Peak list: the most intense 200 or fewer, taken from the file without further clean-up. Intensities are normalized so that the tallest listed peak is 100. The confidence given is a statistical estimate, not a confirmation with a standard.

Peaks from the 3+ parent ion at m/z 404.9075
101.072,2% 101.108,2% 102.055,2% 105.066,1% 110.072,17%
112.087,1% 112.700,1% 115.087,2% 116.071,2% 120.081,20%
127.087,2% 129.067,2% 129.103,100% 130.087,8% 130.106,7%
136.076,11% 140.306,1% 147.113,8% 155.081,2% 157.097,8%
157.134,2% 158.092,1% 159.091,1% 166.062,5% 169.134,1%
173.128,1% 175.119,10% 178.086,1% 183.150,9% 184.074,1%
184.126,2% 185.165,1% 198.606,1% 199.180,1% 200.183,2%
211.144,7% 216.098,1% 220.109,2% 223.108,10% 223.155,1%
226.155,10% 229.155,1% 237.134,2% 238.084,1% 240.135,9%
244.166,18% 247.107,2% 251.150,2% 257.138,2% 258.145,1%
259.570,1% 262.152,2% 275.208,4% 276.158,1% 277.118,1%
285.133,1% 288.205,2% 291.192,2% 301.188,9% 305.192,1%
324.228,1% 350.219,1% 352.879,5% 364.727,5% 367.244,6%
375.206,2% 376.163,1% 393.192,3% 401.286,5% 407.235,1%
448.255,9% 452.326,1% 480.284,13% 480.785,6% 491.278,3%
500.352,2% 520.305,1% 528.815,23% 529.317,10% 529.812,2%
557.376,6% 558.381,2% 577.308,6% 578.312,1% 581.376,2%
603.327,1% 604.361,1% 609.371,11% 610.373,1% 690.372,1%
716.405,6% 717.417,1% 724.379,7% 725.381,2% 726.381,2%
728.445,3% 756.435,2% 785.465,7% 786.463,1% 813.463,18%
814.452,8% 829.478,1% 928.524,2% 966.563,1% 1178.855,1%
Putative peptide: GVPLRIEFGPK (prob. 99%)
Modifications: none
Bonds covered: 8 of 10
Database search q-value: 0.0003
From protein: proline--tRNA ligase (NCU04449, Q7RWB7)
Residues: 396-406
Taxon: Neurospora crassa
Measured neutral mass: 1211.701 Da
Order not shown by the fragments: G1-V2, L4-R5
Explained peaks: 101.108: Imm-K, 102.055: Imm-E, 112.087: Imm-R-NH3, 120.081: Imm-F, 127.087: internal-GP-CO, 129.103: a2, 130.087: y1-NH3, 130.106: a2 13C, 147.113: y1, 155.081: internal-GP, 157.097: b2, 183.150: internal-PL-CO, 211.144: internal-PL, 226.155: a3, 244.166: y2, 277.118: internal-EF, 301.188: y3, 352.879: y9^3, 367.244: internal-PLR, 448.255: y4, 480.284: y8^2, 480.785: y8^2 13C, 520.305: y9-NH3^2, 528.815: y9^2, 529.317: y9^2 13C, 577.308: y5, 578.312: y5 13C, 609.371: internal-PLRIE, 610.373: internal-PLRIE 13C, 690.372: y6

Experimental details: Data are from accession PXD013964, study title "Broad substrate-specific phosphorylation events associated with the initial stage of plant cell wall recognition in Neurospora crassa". The sample under study is from Neurospora crassa. Protein digestion was performed with trypsin. Run on Q Exactive.